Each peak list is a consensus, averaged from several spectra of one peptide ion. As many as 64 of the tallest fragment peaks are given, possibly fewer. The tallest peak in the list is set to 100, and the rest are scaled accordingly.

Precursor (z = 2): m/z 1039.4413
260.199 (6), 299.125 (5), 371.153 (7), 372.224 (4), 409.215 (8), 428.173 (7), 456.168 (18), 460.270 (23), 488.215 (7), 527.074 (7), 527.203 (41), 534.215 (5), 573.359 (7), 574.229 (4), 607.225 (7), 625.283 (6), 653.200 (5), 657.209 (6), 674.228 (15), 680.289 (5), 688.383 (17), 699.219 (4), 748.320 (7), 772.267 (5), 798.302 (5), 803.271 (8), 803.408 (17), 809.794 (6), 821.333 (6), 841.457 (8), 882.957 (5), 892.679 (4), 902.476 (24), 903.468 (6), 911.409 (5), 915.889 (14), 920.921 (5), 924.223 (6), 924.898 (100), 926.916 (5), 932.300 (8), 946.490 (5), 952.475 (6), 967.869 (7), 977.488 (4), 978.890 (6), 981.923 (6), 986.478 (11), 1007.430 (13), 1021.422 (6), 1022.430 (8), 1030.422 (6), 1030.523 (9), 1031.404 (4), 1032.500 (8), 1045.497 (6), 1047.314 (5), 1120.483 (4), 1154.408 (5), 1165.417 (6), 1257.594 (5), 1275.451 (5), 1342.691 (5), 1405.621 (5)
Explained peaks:
- y2, 260.199
- y4, 460.270
- y5, 573.359
- y6, 688.383
- y7, 803.408
- y8, 902.476
- y16++, 924.898
- y17++, 981.923
- b4, 456.168
- b5, 527.203
- b6, 674.228
- b7, 803.271
- b8, 932.300
- b11, 1275.451
- y11-H2O, 1257.594
- y16-H2O++, 915.889
- b6-NH3, 657.209
- a3, 299.125
- a4, 428.173
- p-CH4SO++, 1007.430
- p-H2O++, 1030.422
- y8 isotope, 903.468
First choice: DNPEAM[Oxidation]EEDEVDDIAEIK
Reliability: very high, 99%
Formula: C84H132N20O39S | Theoretical neutral mass: 2076.8681 Da | Backbone bonds with an ion: 13 of 17 | Residues the ladder does not order: P3-E4, D9-E10, A15-E16, I17-K18

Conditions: The sample was obtained from Zea mays. MS2 fragmentation method: CID.